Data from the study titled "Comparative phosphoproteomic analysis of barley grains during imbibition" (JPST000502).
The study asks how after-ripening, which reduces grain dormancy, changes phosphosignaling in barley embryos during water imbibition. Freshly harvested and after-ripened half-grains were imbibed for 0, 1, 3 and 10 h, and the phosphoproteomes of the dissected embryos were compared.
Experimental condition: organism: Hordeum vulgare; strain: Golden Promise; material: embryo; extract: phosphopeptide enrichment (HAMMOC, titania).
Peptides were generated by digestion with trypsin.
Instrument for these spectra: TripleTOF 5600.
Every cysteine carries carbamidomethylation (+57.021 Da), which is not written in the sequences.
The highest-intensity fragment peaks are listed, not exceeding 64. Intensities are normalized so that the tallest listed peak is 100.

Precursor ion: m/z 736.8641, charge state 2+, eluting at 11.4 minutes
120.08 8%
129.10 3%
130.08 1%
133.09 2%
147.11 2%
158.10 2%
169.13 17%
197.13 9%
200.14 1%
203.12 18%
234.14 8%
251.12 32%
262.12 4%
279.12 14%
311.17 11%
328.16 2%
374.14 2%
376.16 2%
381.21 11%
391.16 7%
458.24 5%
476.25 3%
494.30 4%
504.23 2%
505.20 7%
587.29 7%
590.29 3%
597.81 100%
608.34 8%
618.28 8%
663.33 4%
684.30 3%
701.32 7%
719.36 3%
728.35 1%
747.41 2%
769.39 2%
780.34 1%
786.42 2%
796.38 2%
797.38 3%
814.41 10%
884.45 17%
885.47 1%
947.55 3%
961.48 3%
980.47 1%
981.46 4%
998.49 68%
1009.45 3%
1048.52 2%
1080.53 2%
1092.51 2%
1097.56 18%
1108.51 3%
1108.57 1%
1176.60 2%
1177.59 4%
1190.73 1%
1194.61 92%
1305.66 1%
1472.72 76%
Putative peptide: FMPVNFENIFSK, 0.99
Error: -2.3 ppm
Intensity explained: 84%
Neutral mass: 1471.714 Da
Stretches of unproven order: F6-E7, F10-S11
Explained peaks: y10 2+ = 597.81, y10 = 1194.61, prec = 1472.72, y8 = 998.49, a2 = 251.12, y9 = 1097.56, y7 = 884.45, int. PV-CO = 169.13, b2 = 279.12, int. PVN = 311.17, y3 = 381.21, int. PV = 197.13, y5 = 608.34, F immonium = 120.08, int. PVNFEN = 701.32, int. NFE = 391.16, int. NFEN = 505.20, int. PVNF = 458.24, y4 = 494.30, y11 2+ = 663.33, int. NF = 262.12, y8-NH3 = 981.46, y10-NH3 = 1177.59, y6-H2O = 719.36, y1-H2O = 129.10, y10-H2O = 1176.60, b9 = 1092.51, b3 = 376.16, y1 = 147.11, y9-NH3 = 1080.53, y8-H2O = 980.47, y1-NH3 = 130.08, prec-NH3 2+ = 728.35